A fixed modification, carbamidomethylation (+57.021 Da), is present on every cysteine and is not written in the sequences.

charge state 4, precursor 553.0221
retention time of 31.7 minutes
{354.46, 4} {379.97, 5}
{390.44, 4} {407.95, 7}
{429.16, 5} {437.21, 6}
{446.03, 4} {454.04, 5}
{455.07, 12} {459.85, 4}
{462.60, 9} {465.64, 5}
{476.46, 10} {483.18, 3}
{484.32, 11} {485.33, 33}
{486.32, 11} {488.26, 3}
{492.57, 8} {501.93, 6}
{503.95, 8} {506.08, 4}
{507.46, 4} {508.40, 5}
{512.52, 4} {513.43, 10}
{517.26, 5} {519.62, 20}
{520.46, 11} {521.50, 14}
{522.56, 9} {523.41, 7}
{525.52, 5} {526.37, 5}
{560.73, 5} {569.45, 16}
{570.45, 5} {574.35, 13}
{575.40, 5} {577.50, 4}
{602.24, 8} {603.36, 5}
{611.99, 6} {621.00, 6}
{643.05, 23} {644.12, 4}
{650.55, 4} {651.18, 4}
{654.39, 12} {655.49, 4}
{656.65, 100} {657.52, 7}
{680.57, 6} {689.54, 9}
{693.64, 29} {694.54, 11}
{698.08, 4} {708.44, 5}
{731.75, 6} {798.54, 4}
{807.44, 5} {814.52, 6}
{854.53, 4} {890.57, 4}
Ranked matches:
* QNPNRDVTFVSHCGIAHTR (99%)
Modified residues: only the fixed ones
Elemental formula: C92H145N33O29S
Calculated mass: 2208.0607 Da
Error: -0.6 ppm
Bonds covered: 8 of 18
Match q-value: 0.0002
Species: Saccharomyces cerevisiae
Order not shown by the fragments: Q1-N2, P3-V7, V10-S11, G14-I15, A16-R19
Marked peaks:
484.32 → y4
654.39 → y6
814.52 → y7
476.46 → y8^2
569.45 → y10^2
643.05 → y11^2
693.64 → y12^2
656.65 → y17^3
689.54 → b12-18^2
519.62 → y9^2 or b13^3
655.49 → y6+i

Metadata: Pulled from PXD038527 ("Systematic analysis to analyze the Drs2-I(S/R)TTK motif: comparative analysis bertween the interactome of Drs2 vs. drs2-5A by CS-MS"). Taxon: Saccharomyces cerevisiae. Digestion of the proteins employed trypsin. Instrument: LTQ Orbitrap Velos; fragmentation: CID. Fragments were measured at unit resolution, so match them within 0.5 m/z.